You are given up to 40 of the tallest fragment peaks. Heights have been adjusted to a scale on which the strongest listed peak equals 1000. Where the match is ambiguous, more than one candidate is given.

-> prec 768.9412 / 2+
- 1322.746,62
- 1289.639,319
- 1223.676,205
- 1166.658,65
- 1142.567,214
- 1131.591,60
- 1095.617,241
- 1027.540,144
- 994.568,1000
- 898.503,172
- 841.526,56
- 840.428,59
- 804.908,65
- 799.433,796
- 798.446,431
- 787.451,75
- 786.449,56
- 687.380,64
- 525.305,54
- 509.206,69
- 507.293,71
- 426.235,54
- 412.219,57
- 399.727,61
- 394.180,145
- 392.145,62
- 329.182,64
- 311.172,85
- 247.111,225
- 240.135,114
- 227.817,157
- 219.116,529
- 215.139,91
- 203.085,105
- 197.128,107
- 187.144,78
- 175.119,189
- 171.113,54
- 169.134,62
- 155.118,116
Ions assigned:
175.119: y1 +R
798.446: y7
399.727: y7++
994.568: y9 +PV
1095.617: y10 +T
1166.658: y11 +A
1223.676: y12 +G
1322.746: y13 +V
215.139: b2 +LT
197.128: b2-H2O
525.305: b6-H2O
187.144: a2
329.182: internal TVGA
Proposed peptides: {"LTVGATPVPQGDILR": "secure, 99%"}
Formula: C68H117N19O21 | Monoisotopic mass: 1535.8671 Da | Mass error: +0.5 ppm | Bond coverage: 7 of 14 | Order taken from the database: L1-T2, P7-V8, P9-L14

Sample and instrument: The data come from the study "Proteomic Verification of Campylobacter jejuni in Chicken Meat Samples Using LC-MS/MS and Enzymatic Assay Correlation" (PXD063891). Sample details: material: bacterial colonies isolated from retail chicken meat; medium: selective agar, microaerobic, 37 °C; extract: whole-cell lysate, in-gel trypsin digest. Cleaved with trypsin. The mass spectrometer was Orbitrap Exploris 240.